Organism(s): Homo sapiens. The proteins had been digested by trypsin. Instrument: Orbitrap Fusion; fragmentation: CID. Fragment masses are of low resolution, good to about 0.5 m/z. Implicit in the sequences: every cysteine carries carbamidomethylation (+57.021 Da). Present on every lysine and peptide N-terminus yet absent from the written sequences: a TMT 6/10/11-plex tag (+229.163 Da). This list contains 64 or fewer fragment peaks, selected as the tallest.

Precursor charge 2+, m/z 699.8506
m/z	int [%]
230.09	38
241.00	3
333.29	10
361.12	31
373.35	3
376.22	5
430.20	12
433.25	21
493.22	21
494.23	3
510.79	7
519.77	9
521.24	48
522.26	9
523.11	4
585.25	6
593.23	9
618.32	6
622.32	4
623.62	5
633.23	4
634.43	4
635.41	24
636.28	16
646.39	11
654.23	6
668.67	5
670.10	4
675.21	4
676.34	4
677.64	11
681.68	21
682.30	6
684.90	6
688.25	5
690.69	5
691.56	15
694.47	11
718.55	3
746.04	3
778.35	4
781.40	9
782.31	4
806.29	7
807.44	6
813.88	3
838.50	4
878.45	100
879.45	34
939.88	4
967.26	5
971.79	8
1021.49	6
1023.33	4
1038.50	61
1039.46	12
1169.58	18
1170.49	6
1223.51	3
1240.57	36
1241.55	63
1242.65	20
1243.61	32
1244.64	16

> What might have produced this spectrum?
MCPSTCGK
Conf.: 0.99

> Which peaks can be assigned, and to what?
333.29 a1+
361.12 b1+
376.22 y1+
433.25 y2+
493.22 a2+
519.77 y7++
521.24 b2+
522.26 b2+ isotope
593.23 y3+
618.32 b3+
694.47 y4+
778.35 a5+
781.40 y5+
782.31 y5+ isotope
806.29 b5+
878.45 y6+
879.45 y6+ isotope
1021.49 y7-NH3+
1023.33 b7+
1038.50 y7+
1039.46 y7+ isotope

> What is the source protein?
Insulin-like growth factor 1 receptor (IGF1R, P08069), residues 214 to 221.